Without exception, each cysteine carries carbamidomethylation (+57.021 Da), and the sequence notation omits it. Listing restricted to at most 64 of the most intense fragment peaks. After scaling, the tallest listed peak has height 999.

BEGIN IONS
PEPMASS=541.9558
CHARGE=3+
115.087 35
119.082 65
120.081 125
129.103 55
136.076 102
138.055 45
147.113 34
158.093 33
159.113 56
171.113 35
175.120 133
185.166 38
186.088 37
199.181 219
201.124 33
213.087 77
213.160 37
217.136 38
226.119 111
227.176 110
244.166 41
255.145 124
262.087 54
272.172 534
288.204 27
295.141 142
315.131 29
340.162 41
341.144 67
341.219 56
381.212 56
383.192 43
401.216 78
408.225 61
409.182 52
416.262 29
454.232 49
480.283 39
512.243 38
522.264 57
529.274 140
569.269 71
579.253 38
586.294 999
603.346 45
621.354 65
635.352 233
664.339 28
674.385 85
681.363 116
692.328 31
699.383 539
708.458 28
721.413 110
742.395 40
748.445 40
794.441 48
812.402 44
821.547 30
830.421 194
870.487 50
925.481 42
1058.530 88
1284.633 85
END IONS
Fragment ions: 158.09 = y1-NH3 | 171.11 = int. LG | 175.12 = y1 | 186.09 = int. GQ | 199.18 = a2 | 226.12 = int. PQ | 227.18 = b2 | 255.15 = y2-NH3 | 272.17 = y2 | 315.13 = int. GQE | 340.16 = int. NPQ | 341.14 = int. PQS[Formyl] | 341.22 = b3 | 401.22 = y3 | 454.23 = int. PQS[Formyl]L | 512.24 = y4-NH3 | 529.27 = y4 | 569.27 = y5-NH3 | 586.29 = y5 | 681.36 = b6 | 699.38 = y6 | 794.44 = b7 | 830.42 = y7 | 925.48 = b8 | 1058.53 = y9
Peptide: LINPQS[Formyl]LMLGQEPR 85%
PTMs: formylation on S6; Elemental formula: C70H118N20O22S; Monoisotopic mass: 1622.8450 Da; Protein: MPN domain-containing protein (SMACR_01502, A0A8S8ZL55); Protein positions: 163-176; Taxon: Sordaria macrospora; Measured neutral mass: 1622.846 Da

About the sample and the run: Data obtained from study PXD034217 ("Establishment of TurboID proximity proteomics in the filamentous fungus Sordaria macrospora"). The sample was sourced from Sordaria macrospora. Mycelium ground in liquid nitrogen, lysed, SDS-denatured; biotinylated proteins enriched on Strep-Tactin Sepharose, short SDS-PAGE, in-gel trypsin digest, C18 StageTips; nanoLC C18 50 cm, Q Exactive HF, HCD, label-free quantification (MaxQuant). Recorded for this sample: material: mycelium; medium: Sordaria Westergaard's medium with 50 nM biotin and 40 mg/L arginine; time: 4 days growth; treatment: biotin boost 10 µM, 30 min; extract: biotin affinity purification (Strep-Tactin). Cleaved with trypsin. Spectra from Q Exactive HF. The software merged each recognised isotope cluster into one peak at charge 1.